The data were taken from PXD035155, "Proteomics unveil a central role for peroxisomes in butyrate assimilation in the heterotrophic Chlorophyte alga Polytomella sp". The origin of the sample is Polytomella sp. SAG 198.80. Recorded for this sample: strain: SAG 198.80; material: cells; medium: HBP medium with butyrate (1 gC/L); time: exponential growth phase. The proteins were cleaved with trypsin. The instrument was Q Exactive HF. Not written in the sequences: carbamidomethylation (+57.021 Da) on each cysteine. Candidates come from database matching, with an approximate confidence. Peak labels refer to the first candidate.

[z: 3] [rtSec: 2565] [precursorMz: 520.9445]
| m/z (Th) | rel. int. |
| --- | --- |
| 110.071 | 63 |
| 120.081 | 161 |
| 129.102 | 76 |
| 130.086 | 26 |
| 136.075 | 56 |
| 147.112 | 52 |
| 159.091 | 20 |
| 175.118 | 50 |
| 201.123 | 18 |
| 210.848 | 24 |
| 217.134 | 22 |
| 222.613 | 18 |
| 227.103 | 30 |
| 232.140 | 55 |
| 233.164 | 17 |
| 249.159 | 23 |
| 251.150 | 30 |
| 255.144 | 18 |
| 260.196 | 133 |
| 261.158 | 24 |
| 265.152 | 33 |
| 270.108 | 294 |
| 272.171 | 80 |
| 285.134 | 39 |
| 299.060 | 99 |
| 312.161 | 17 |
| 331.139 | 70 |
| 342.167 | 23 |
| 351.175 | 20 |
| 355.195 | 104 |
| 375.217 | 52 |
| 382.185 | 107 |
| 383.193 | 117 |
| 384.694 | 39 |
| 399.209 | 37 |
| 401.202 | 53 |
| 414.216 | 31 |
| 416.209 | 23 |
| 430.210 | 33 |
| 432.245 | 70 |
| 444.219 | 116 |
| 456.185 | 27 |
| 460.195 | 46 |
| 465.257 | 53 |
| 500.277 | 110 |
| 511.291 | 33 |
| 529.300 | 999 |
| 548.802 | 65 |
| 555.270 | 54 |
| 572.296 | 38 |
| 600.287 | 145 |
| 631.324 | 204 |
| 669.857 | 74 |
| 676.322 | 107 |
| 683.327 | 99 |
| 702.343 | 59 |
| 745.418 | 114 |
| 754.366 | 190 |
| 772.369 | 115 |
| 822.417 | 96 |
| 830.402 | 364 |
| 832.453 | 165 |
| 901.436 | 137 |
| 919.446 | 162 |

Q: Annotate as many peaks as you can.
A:
  529.300 y5
  830.402 b7-H2O
  270.108 internal PGD
  919.446 b8
  120.081 F immonium
  901.436 b8-H2O
  260.196 y2
  383.193 internal IPGD
  676.322 b5
  382.185 internal PFH
  129.102 y1-H2O
  432.245 y4
  110.071 H immonium
  147.112 y1
  285.134 internal FH
  265.152 y5 2+
  511.291 y5-H2O
  130.086 y1-NH3
  217.134 a2

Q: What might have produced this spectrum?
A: FPFHFATAIPGDLK (confident)

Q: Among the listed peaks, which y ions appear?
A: y1, y2, y4 and y5.

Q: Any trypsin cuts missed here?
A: No missed sites.

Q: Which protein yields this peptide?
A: Small ribosomal subunit protein uS10 domain-containing protein (PPAR00522_LOCUS13514, A0A7S0V288, Polytomella parva), residues 467 to 480.